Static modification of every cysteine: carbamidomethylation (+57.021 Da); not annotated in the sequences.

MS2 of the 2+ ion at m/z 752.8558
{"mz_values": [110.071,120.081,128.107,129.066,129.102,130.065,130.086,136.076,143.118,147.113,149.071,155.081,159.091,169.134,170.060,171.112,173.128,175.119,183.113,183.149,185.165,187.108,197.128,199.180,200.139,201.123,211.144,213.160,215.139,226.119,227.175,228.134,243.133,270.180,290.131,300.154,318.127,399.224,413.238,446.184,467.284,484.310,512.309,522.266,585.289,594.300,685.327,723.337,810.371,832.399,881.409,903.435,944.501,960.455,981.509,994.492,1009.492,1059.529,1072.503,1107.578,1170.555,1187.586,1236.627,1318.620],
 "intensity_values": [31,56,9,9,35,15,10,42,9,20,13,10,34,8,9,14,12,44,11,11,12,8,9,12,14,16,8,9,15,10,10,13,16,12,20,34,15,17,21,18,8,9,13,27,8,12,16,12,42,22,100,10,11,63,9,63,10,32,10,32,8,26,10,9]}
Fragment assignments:
  120.081 imm F
  136.076 imm Y
  159.091 imm W
  175.119 y1
  228.134 int(VGA)
  290.131 a2
  318.127 b2
  446.184 b3
  522.266 y4
  585.289 y10-H2O²⁺
  594.300 y10²⁺
  685.327 y5
  832.399 y6
  903.435 y7
  960.455 y8
  1059.529 y9
  1170.555 y10-NH3
  1187.586 y10
  1318.620 y11
Peptide call: WMQVGAFYPYSR (99%)
Chemical formula: C72H97N17O17S
Monoisotopic mass: 1503.6969 Da
Mass error: +0.1 ppm
Cleavages seen: 9 of 11
Protein: Sucrase-isomaltase, intestinal (Sis, F8VQM5)
Residues: 1536-1547
Neutral mass: 1503.697 Da
Probably co-isolated: VGLELIASENFASR (2+), giving b3 270.180, b4 399.224, b5 512.309, y6 723.337, y7 810.371, y8 881.409, y9 994.492, y10 1107.578, y11 1236.627

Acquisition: Source species: Mus musculus. Recorded for this sample: strain: C57BL/6; material: jejunum enterocytes. Protease used: trypsin. Fragmentation was carried out by HCD.